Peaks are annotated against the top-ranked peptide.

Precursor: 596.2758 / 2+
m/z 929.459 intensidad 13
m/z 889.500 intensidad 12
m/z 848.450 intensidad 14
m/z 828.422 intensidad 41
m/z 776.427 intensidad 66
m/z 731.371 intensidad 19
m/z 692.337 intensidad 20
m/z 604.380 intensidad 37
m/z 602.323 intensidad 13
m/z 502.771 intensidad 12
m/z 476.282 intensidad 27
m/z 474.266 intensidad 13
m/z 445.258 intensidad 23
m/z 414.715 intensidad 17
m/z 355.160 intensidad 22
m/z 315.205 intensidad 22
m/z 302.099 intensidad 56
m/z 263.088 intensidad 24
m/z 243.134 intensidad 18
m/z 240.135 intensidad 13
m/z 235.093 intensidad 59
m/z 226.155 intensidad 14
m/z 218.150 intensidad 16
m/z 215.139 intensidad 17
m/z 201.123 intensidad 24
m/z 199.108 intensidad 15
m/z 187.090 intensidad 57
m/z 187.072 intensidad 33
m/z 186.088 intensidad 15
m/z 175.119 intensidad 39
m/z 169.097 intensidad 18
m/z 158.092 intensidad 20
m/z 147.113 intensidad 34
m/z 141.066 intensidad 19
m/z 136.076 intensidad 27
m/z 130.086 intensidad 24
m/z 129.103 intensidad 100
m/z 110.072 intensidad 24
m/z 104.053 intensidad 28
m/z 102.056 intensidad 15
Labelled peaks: imm E = 102.056 | imm M = 104.053 | y1-H2O = 129.103 | y1-NH3 = 130.086 | y1 = 147.113 | y2-NH3 = 201.123 | y2 = 218.150 | a2 = 235.093 | b2 = 263.088 | PEQ internal = 355.160 | y8²⁺ = 414.715 | y5 = 474.266 | y6 = 602.323 | y7 = 731.371 | y8 = 828.422 | y9 = 929.459
ID: MMTPEQANAAK
How sure: high
Alternatives: none in contention
Formula: C48H82N14O17S2; Calculated monoisotopic mass: 1190.5424 Da; Bond coverage: 7 of 10; Protein: RRM domain-containing protein (NCU04164, V5IPH9); Location: 122-132

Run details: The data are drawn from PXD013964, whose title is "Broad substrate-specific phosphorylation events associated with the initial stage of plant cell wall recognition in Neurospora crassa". The sample was taken from Neurospora crassa. Sample conditions: strain: FGSC 2489; genotype: wild type; medium: Vogel's salts, pre-grown on 2% sucrose; treatment: D-galacturonic acid + L-rhamnose; dose: 1 mM each; time: 2 minute. Enzyme: trypsin. Measurements were performed with Q Exactive as the instrument.